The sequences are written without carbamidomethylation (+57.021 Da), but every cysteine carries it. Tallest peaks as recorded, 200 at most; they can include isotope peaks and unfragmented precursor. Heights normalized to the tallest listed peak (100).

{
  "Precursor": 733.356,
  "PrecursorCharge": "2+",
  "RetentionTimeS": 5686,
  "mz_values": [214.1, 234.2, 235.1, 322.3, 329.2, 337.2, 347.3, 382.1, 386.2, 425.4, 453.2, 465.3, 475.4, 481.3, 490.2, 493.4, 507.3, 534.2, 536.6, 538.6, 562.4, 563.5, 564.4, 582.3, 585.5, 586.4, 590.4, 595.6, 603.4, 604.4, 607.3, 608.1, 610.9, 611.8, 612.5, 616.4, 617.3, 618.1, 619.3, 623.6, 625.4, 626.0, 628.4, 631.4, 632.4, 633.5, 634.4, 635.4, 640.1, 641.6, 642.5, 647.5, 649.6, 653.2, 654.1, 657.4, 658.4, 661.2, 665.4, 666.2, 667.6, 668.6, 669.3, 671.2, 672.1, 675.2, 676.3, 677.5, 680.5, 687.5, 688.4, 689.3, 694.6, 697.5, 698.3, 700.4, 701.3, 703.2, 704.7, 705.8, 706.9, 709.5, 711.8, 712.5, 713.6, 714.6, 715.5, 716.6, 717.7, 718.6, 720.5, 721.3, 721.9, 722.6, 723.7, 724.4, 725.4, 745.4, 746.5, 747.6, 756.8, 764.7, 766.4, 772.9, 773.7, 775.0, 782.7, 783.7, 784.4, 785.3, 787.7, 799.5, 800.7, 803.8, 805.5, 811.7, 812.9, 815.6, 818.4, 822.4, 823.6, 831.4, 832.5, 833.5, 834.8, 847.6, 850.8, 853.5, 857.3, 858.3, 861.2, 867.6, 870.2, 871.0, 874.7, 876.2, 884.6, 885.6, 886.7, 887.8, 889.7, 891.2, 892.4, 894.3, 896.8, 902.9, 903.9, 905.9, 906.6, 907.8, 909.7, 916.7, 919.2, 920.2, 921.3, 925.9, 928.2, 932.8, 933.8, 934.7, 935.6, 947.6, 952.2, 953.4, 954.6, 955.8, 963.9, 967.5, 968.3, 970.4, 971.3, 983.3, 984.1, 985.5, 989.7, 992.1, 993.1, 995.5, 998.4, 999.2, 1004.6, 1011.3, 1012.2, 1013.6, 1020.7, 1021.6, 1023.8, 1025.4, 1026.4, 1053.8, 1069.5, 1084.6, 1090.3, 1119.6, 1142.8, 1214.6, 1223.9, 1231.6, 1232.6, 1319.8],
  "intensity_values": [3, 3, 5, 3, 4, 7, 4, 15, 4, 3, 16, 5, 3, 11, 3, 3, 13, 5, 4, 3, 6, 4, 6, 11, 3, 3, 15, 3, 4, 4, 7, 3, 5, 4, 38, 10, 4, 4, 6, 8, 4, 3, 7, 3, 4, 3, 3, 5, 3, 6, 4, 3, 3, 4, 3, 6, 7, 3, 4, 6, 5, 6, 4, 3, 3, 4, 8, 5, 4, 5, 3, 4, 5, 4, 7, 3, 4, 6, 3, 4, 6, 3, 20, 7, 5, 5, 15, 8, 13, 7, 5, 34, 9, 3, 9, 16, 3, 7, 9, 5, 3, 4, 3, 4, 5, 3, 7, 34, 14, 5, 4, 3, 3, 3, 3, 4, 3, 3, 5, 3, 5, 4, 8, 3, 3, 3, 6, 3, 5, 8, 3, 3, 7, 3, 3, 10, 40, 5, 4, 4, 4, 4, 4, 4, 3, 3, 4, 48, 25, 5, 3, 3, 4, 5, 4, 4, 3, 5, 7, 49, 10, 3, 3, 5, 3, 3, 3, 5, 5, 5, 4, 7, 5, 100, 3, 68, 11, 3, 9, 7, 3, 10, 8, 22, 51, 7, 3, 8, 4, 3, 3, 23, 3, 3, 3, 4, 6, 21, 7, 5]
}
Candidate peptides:
#1 YAFVTYMDQISK [0.99]
Elemental formula: C68H100N14O20S
Bonds covered: 9 of 11
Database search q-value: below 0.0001
Source protein: Ribonuclease HIII (rnhC, A6QG41)
Residues: 250-261
Measured neutral mass: 1464.697 Da
Stretches of unproven order: Y1-A2, S11-K12
Assignments:
234.2 → y2
347.3 → y3
475.4 → y4
590.4 → y5
721.3 → y6
884.6 → y7
985.5 → y8
1084.6 → y9
1231.6 → y10
616.4 → y10++
235.1 → b2
382.1 → b3
481.3 → b4
582.3 → b5
745.4 → b6
858.3 → b7-H2O
453.2 → a4
724.4 → precursor-H2O++
885.6 → y7 isotope

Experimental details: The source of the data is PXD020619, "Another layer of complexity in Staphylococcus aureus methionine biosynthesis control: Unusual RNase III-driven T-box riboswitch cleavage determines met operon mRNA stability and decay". Sample origin: Staphylococcus aureus subsp. aureus str. Newman. Experimental condition: strain: Newman; material: cells; medium: chemically defined medium without methionine; treatment: methionine addition after methionine deprivation; dose: 10 mM methionine; time: 240 min after methionine addition; method: Orbitrap Elite, label-free. The protease here was trypsin. Dissociation method: CID. Fragments were measured at unit resolution, so match them within 0.5 m/z.